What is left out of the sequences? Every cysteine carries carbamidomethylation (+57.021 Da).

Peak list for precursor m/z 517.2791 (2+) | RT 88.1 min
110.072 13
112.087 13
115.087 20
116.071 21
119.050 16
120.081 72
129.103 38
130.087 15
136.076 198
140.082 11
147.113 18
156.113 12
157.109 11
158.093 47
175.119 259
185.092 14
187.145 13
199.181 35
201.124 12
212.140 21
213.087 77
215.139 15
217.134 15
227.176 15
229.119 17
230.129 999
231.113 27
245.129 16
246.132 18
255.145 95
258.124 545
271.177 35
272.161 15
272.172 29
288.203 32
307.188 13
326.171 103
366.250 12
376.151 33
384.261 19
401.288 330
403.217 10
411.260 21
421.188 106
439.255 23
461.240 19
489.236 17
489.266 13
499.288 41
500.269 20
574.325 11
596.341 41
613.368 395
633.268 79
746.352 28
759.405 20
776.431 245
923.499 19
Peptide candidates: no peptide assigned

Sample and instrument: Derived from Mus musculus. Recorded for this sample: strain: C57BL/6J; material: isolated lung alveolar type 2 cells; genotype: Sftpc I73T knock-in with Emc3 deletion in AT2 cells (I73T/CreERT;Emc3 flox/flox). Enzyme used for proteolysis: trypsin. Spectra were recorded on Q Exactive HF using HCD fragmentation.